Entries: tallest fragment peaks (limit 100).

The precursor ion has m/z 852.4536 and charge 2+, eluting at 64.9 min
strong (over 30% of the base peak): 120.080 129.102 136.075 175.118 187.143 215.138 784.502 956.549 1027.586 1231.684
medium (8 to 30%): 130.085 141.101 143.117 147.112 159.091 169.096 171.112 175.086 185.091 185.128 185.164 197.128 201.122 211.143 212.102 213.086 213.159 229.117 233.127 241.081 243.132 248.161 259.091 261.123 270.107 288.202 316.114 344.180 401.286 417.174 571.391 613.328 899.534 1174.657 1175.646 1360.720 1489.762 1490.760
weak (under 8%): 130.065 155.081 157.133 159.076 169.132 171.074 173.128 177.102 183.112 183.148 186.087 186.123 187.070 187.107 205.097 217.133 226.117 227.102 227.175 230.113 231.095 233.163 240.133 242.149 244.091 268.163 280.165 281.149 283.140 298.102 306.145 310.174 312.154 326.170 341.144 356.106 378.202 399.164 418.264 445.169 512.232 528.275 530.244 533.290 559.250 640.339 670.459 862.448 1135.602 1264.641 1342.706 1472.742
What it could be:
#1 TLEEGFAGDNVGILLR (confident, 99%)
Formula: C75H122N20O25 | Theoretical neutral mass: 1702.8890 Da | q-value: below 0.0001 | Protein's organism: Phaeodactylum tricornutum
Peak assignments: y1 175.118, y2 288.202, y3 401.286, y5 571.391, y6 670.459, y7 784.502, y8 899.534, y9 956.549, y10 1027.586, y11 1174.657, y12 1231.684, y13 1360.720, y14 1489.762, b2 215.138, b3 344.180, b5 530.244, y13-18 1342.706, y14-17 1472.742, b2-18 197.128, b3-18 326.170, b5-18 512.232, a2 187.143, GI-28 internal 143.117, EG-28 internal 159.076, GI internal 171.112, GF-28 internal 177.102, EG internal 187.070, GF internal 205.097, IL internal 227.175, EE-28 internal 231.095, EE-18 internal 241.081, LE internal 243.132, AGD internal 244.091, EE internal 259.091, EEG-18 internal 298.102, EEG internal 316.114, imm F 120.080, y14 isotope 1490.760

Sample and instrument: The sample analysed here came from Phaeodactylum tricornutum. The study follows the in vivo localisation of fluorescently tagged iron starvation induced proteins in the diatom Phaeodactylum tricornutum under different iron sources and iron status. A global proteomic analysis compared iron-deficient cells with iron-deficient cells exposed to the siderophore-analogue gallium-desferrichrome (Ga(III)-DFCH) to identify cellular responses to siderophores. Conditions of this sample: material: cells. Protease for the digest: trypsin. The measurements were made on Q Exactive Plus.